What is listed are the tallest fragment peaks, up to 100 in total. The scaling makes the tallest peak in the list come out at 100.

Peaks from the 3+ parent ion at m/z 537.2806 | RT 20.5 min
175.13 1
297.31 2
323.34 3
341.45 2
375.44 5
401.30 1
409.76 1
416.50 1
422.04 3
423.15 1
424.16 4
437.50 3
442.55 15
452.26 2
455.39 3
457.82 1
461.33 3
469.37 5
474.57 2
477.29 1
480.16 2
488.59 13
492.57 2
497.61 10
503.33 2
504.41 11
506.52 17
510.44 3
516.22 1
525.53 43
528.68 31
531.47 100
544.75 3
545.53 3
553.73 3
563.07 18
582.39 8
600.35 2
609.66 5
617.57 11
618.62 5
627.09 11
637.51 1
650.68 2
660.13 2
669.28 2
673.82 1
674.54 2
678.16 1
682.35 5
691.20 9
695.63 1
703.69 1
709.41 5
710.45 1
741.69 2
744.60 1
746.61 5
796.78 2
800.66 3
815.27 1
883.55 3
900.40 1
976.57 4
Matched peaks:
mz,ion
375.44,y(3)
442.55,y(7)^2
469.37,b(4)-NH3
488.59,b(8)-H2O^2
497.61,b(8)^2 or y(8)-H2O^2
504.41,y(4)
506.52,y(8)^2
531.47,prec-H2O^3
563.07,y(9)^2
582.39,b(5)-NH3
617.57,y(5)
627.09,y(10)^2
691.20,y(11)^2
741.69,y(12)^2
746.61,y(6)
883.55,y(7)
976.57,b(8)-NH3
Suggested sequence: QTQQLQHELETVR
Est. probability: 99%
Alternatives: none found
Modified residues: none
Calculated monoisotopic mass: 1608.8220 Da
Error: -1.2 ppm
Matched intensity: 59%
Cleavages seen: 10 of 12
Species: Arabidopsis thaliana
Observed mass: 1608.820 Da
Order taken from the database: T11-R13

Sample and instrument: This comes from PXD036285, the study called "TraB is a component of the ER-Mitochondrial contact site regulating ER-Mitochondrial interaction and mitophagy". Derived from Arabidopsis thaliana. Sample details: material: cell suspension culture; strain: PSB-D. The proteins underwent trypsin digestion. The instrument was LTQ Orbitrap Velos. Expect fragment mass errors of up to 0.5 m/z.